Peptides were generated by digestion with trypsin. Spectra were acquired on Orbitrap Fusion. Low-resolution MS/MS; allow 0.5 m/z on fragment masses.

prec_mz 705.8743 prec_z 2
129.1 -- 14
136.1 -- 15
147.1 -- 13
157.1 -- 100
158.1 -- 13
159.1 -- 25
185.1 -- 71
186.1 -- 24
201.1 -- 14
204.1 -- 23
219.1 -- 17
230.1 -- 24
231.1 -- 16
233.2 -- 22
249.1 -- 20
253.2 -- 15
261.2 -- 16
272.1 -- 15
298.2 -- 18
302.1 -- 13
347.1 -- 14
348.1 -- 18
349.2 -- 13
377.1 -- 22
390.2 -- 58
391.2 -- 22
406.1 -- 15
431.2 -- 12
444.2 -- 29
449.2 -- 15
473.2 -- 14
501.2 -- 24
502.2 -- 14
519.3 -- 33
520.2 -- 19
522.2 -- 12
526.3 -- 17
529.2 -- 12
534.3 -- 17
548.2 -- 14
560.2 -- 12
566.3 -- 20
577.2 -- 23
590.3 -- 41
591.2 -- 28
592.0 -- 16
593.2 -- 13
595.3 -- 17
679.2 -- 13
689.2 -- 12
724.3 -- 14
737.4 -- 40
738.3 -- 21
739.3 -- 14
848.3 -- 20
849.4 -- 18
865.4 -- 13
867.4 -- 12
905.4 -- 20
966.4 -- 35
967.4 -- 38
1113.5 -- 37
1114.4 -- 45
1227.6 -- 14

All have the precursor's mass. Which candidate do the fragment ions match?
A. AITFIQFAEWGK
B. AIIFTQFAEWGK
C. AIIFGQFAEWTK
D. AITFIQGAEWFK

B, which is AIIFTQFAEWGK.

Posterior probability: 99%
Fragment assignments: {"129.1": "y1-H2O", "147.1": "y1", "157.1": "a2", "159.1": "W immonium", "185.1": "b2", "204.1": "y2", "298.2": "b3", "390.2": "y3", "391.2": "y3 isotope", "501.2": "y4-H2O", "519.3": "y4", "590.3": "y5", "737.4": "y6", "738.3": "y6 isotope", "848.3": "y7-NH3", "865.4": "y7", "966.4": "y8", "1113.5": "y9"}